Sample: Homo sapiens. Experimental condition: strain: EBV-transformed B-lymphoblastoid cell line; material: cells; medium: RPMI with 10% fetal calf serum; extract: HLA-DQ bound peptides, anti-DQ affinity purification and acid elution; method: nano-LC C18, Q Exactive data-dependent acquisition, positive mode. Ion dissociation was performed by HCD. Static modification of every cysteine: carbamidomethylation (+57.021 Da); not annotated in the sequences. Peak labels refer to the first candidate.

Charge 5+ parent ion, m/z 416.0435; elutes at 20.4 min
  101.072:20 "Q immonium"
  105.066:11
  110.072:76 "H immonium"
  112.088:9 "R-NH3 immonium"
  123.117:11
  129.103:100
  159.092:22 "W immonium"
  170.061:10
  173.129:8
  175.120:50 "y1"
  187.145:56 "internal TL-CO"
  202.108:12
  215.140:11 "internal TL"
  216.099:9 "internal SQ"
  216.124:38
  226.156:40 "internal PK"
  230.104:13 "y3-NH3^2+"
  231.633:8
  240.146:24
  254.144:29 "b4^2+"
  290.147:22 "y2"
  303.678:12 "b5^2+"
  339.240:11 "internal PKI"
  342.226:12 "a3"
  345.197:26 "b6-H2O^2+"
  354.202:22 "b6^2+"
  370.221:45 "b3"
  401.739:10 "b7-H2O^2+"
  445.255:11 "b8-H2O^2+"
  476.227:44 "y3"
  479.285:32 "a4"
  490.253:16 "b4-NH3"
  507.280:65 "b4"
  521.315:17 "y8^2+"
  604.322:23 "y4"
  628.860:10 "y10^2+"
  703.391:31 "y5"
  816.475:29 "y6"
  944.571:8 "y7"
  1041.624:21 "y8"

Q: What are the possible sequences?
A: RVNHVTLSQPKIVKWDR (99%)

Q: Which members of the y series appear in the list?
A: y1, y2, y3, y4, y5, y6, y7, y8 and y10.

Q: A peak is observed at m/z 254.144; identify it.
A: Peak m/z 254.144 -> b4^2+: the first 4 residues (RVNH), charge 2+.

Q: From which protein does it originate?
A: Beta-2-microglobulin (B2M, P61769), residues 101 to 117.